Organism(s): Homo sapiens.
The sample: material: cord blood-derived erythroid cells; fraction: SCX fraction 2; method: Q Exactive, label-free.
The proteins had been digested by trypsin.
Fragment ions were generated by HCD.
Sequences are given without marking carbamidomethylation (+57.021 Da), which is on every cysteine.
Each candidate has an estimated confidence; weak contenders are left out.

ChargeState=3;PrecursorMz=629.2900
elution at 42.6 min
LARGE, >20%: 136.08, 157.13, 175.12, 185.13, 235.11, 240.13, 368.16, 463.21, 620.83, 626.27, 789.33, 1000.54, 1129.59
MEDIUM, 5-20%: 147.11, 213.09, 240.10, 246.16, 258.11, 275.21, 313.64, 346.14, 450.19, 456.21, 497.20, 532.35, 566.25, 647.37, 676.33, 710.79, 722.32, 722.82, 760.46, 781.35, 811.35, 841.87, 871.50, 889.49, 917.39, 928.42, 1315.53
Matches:
- ALEQKPDDAQYYCQR picked at isotope +1 [very likely, 90%]
Formula: C80H121N23O28S | Calculated mass: 1883.8472 Da | Matched intensity: 59% | Source protein: Protein SGT1 homolog (SUGT1, Q9Y2Z0) | Position in protein: 37-51
What each peak is: immonium Y at 136.08, a2 at 157.13, y1 at 175.12, b2 at 185.13, int. PD at 213.09, int. EQ-H2O at 240.10, int. EQ at 258.11, y4²⁺ at 313.64, int. KPDD at 456.21, y3 at 463.21, y4 at 626.27, y11²⁺ at 722.32, y11²⁺ M+1 at 722.82, y5 at 789.33, y13-H2O²⁺ at 841.87, y6 at 917.39, y10 at 1315.53